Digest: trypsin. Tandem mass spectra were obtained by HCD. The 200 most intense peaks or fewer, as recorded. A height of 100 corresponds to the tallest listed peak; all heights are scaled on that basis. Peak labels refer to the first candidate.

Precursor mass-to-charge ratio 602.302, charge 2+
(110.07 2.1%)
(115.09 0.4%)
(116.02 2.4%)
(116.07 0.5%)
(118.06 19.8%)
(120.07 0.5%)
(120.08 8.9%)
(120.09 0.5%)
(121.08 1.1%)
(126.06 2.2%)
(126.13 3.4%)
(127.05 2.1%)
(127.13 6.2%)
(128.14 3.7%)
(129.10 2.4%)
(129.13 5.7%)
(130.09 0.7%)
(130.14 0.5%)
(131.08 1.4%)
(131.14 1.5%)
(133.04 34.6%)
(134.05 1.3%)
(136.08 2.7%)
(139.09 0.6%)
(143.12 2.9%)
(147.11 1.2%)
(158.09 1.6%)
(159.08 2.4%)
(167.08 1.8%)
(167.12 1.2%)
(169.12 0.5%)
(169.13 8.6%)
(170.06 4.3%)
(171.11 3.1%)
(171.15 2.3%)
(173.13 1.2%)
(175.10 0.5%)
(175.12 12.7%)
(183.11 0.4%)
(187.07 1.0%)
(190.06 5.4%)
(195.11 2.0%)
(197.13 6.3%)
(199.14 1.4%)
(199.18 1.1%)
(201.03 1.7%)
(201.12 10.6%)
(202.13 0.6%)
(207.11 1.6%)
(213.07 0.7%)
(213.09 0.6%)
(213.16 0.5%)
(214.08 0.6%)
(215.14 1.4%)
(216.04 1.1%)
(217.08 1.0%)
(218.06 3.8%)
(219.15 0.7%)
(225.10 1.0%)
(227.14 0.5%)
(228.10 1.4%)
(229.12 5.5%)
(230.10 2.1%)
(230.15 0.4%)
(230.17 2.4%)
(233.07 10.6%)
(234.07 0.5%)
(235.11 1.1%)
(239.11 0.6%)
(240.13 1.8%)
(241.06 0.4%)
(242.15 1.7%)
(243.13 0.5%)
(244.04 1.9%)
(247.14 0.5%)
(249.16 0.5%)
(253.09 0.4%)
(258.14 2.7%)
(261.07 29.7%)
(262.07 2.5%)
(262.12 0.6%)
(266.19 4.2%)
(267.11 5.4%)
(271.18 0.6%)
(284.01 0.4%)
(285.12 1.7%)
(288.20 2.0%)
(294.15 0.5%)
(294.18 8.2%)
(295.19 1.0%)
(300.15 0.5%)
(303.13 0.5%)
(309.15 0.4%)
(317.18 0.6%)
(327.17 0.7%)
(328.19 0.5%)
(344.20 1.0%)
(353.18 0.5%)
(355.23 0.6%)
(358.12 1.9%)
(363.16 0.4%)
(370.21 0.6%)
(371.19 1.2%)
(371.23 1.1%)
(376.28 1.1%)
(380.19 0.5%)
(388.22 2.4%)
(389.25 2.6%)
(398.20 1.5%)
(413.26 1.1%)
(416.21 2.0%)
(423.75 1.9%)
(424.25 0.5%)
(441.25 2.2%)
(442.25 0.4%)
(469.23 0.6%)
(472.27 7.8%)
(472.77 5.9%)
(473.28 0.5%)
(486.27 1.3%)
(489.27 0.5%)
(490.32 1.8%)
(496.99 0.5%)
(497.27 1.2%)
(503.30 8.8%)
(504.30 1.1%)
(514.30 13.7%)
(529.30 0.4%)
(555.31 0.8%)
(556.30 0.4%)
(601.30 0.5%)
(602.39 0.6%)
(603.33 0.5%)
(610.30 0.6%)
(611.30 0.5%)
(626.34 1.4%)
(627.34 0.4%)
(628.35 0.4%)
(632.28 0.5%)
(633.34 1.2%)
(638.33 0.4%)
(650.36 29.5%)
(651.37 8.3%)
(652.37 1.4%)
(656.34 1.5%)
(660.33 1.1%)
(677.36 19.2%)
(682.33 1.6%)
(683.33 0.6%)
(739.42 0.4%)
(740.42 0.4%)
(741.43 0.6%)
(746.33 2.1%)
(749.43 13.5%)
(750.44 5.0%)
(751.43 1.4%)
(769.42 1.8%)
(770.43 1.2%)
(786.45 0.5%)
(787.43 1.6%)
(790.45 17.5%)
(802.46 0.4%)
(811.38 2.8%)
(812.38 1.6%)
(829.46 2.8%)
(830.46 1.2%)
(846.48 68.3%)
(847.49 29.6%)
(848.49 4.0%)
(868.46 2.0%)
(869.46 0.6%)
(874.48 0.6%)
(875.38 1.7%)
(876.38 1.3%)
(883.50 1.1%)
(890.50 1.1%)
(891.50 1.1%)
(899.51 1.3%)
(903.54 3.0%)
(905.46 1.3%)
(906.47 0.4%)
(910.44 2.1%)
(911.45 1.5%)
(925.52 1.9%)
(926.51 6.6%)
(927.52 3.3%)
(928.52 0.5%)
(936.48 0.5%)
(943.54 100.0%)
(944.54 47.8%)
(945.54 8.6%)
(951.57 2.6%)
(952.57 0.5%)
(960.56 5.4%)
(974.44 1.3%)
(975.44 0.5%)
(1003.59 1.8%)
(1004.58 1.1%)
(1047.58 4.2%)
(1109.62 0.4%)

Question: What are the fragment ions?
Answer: 175.12 y(1) +R, 288.20 y(2) +L, 389.25 y(3) +T, 503.30 y(4) +N, 650.36 y(5) +F, 749.43 y(6) +V, 846.48 y(7) +P, 423.75 y(7) 2+, 943.54 y(8) +P, 472.27 y(8) 2+, 261.07 b(2) +[Carbamyl]-GC[Carbamidomethyl], 358.12 b(3) +P, 158.09 y(1)-NH3, 271.18 y(2)-NH3, 486.27 y(4)-NH3, 633.34 y(5)-NH3, 829.46 y(7)-NH3, 925.52 y(8)-H2O, 926.51 y(8)-NH3, 233.07 a(2), 167.12 int. PP-CO, 169.13 int. PV-CO, 195.11 int. PP, 197.13 int. PV, 215.14 int. TL, 219.15 int. VF-CO, 247.14 int. VF, 262.12 int. FN, 294.18 int. PPV, 344.20 int. PVF, 363.16 int. FNT, 441.25 int. PPVF, 656.34 int. PPVFNT, 120.08 imm F, 133.04 imm C(cam), 121.08 imm F isotope, 134.05 imm C(cam) isotope, 234.07 a(2) isotope, 262.07 b(2) isotope, 295.19 int. PPV isotope, 424.25 y(7) 2+ isotope, 442.25 int. PPVF isotope, 472.77 y(8) 2+ isotope, 473.28 y(8) 2+ 2nd isotope, 504.30 y(4) isotope, 651.37 y(5) isotope, 652.37 y(5) 2nd isotope, 750.44 y(6) isotope, 751.43 y(6) 2nd isotope, 830.46 y(7)-NH3 isotope, 847.49 y(7) isotope, 848.49 y(7) 2nd isotope, 927.52 y(8)-NH3 isotope, 928.52 y(8)-NH3 2nd isotope, 944.54 y(8) isotope, 945.54 y(8) 2nd isotope

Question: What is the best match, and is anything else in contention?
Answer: [Carbamyl]-GC[Carbamidomethyl]PPVFNTLR
Probability correct: 99%